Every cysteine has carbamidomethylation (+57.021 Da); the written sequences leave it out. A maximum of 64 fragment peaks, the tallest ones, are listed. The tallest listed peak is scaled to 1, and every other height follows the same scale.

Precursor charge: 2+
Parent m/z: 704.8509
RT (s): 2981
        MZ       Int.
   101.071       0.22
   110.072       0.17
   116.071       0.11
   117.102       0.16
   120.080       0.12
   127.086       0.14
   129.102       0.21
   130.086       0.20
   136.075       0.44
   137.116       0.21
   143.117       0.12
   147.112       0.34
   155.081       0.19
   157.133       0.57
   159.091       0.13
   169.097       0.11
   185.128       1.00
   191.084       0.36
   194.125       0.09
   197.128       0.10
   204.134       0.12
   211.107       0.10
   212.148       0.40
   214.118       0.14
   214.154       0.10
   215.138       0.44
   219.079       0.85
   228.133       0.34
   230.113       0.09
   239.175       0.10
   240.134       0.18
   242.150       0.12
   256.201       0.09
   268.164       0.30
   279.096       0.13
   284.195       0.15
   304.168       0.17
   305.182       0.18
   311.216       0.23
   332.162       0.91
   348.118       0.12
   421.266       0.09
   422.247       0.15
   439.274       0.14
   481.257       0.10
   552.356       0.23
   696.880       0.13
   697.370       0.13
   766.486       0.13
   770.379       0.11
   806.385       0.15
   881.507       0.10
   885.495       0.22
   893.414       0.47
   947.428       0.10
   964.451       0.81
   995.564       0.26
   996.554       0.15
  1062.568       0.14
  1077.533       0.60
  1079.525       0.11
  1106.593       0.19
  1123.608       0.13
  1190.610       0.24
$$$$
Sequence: M(ox)ALLASNSCFIR(+10)
Est. probability: 0.99
Other candidates: -
PTMs: oxidation on M1 and a heavy SILAC label on R12; Explained intensity: 42%; Bonds covered: 6 of 11; From protein: Protein FRG1 (FRG1, Q14331); Location: 147-158
Ion assignments: 185.13 [y1]; 806.39 [y6]; 893.41 [y7]; 964.45 [y8]; 1077.53 [y9]; 1190.61 [y10]; 219.08 [b2]; 332.16 [b3]; 947.43 [y8-NH3]; 155.08 [b2-CH4SO]; 268.16 [b3-CH4SO]; 191.08 [a2]; 304.17 [a3]; 120.08 [imm. F]

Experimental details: In terms of species, the sample is from Homo sapiens. Conditions of this sample: strain: HEK293T; material: nuclear extract pull-down; extract: mononucleosome pull-down, in-gel digest; bait: H2AK119ub1 mononucleosome and unmodified H2A mononucleosome mixed. Peptides were generated by digestion with trypsin. Note that the data were acquired on Q Exactive with HCD fragmentation.